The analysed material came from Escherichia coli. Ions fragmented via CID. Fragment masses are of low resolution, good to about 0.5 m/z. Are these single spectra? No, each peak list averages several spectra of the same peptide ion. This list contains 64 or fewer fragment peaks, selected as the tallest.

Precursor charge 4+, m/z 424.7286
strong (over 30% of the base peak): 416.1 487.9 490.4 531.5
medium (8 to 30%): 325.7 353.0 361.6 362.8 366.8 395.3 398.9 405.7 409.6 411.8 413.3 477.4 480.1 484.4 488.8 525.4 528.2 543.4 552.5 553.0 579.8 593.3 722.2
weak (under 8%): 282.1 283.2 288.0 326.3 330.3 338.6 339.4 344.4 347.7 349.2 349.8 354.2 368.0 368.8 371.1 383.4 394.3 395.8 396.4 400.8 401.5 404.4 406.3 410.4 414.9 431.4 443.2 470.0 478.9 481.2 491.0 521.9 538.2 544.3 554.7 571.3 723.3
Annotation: y(8)+++ at 325.7; b(6)++ at 361.6; y(6)++ at 366.8; b(4) at 480.1; y(8)++ at 487.9; y(12)+++ at 490.4; y(13)+++ at 528.2; y(9)++ at 552.5; b(10)++ at 579.8; b(5) at 593.3; b(6) at 722.2; b(6) M+1 at 723.3
Top candidate: NLHDIELEGHHLIR [near certain]
Mods: none; Chemical formula: C74H118N24O22; Intensity explained: 38%; Cleavages seen: 7 of 13; Protein: Glc operon transcriptional activator (glcC, P0ACL5); Position in protein: 231-244